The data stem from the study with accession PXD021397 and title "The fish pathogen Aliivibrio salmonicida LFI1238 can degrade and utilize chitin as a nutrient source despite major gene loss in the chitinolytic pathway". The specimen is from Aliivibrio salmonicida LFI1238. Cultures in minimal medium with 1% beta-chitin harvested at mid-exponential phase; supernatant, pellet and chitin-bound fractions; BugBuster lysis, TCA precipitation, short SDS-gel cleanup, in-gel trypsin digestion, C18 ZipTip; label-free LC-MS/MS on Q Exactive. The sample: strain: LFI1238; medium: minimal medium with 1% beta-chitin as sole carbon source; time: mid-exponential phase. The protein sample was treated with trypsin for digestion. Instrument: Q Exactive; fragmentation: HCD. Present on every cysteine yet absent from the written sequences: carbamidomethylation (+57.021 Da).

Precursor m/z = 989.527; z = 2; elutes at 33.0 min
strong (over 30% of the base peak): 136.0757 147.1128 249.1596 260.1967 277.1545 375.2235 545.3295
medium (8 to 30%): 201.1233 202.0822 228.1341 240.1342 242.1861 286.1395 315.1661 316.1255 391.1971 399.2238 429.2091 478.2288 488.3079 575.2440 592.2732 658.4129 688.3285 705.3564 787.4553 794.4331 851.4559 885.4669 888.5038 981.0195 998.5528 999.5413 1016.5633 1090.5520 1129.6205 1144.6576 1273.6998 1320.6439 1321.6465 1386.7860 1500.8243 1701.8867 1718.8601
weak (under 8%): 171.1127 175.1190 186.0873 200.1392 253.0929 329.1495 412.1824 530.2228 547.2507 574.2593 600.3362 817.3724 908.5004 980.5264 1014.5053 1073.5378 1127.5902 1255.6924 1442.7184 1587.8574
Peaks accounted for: 147.1128 y1 +K; 260.1967 y2 +L; 375.2235 y3 +D; 488.3079 y4 +L; 545.3295 y5 +G; 658.4129 y6 +L; 787.4553 y7 +E; 888.5038 y8 +T; 1016.5633 y9 +Q; 1144.6576 y10 +K; 1273.6998 y11 +E; 1386.7860 y12 +L; 1500.8243 y13 +N; 1587.8574 y14 +S; 794.4331 y14^2; 1701.8867 y15 +N; 851.4559 y15^2; 277.1545 b2 +YL; 391.1971 b3 +N; 478.2288 b4 +S; 592.2732 b5 +N; 705.3564 b6 +L; 1090.5520 b9 +EKQ; 1320.6439 b11 +TE; 1718.8601 b15; 242.1861 y2-H2O; 998.5528 y9-H2O; 999.5413 y9-NH3; 1255.6924 y11-H2O; 574.2593 b5-H2O; 575.2440 b5-NH3; 688.3285 b6-NH3; 817.3724 b7-NH3; 249.1596 a2; 980.5264 precursor-H2O^2; 981.0195 precursor-NH3^2; 171.1127 int. LG; 200.1392 int. LN-CO; 202.0822 int. NS; 228.1341 int. LN; 286.1395 int. GLD; 315.1661 int. LNS; 316.1255 int. NSN; 399.2238 int. LGLD; 429.2091 int. LNSN; 136.0757 Y immonium; 1321.6465 b11 isotope
Likeliest peptide: YLNSNLEKQTELGLDLK (confidence 0.99)
Modifications: none
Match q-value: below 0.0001
Protein match: Peptidyl-prolyl cis-trans isomerase (fkpA, B6EPR0)
Location: 67-83
Organism: Aliivibrio salmonicida
Measured neutral mass: 1977.039 Da
Residues the ladder does not order: Y1-L2